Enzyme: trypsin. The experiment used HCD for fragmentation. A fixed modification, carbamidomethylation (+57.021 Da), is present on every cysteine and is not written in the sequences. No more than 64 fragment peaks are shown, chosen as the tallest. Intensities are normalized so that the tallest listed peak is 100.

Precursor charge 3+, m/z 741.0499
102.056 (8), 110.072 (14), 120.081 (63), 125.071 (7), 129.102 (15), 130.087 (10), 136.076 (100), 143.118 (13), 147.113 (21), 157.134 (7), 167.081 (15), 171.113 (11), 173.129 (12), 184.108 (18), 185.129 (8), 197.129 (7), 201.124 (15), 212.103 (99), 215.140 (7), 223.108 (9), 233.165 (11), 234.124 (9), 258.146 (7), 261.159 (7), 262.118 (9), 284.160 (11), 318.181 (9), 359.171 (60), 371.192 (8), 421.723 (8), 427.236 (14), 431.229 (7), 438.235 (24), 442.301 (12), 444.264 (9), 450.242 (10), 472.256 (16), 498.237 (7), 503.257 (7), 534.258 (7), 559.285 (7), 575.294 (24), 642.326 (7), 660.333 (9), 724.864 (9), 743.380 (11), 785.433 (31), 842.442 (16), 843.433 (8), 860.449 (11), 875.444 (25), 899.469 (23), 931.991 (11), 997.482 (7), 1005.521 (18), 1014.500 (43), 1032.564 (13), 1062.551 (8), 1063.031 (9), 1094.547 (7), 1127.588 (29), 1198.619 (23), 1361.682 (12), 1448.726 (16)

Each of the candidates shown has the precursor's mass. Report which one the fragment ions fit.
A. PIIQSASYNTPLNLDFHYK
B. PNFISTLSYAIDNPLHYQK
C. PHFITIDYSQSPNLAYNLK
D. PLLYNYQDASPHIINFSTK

Which one? B, PNFISTLSYAIDNPLHYQK.

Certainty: 99%
What each peak is: 147.113 -> y1 | 438.235 -> y3 | 575.294 -> y4 | 785.433 -> y6 | 899.469 -> y7 | 450.242 -> y7 2+ | 1014.500 -> y8 | 1127.588 -> y9 | 1198.619 -> y10 | 1361.682 -> y11 | 1448.726 -> y12 | 724.864 -> y12 2+ | 875.444 -> y15 2+ | 931.991 -> y16 2+ | 1005.521 -> y17 2+ | 1062.551 -> y18 2+ | 212.103 -> b2 | 359.171 -> b3 | 472.256 -> b4 | 559.285 -> b5 | 660.333 -> b6 | 860.449 -> b8 | 1094.547 -> b10 | 129.102 -> y1-H2O | 130.087 -> y1-NH3 | 258.146 -> y2-NH3 | 997.482 -> y8-NH3 | 642.326 -> b6-H2O | 842.442 -> b8-H2O | 843.433 -> b8-NH3 | 184.108 -> a2 | 444.264 -> a4 | 157.134 -> internal AI-CO | 173.129 -> internal IS-CO | 185.129 -> internal AI | 197.129 -> internal TL-H2O | 201.124 -> internal IS | 215.140 -> internal TL | 233.165 -> internal FI-CO | 234.124 -> internal NF-CO | 261.159 -> internal FI | 262.118 -> internal NF | 110.072 -> immonium H | 120.081 -> immonium F | 136.076 -> immonium Y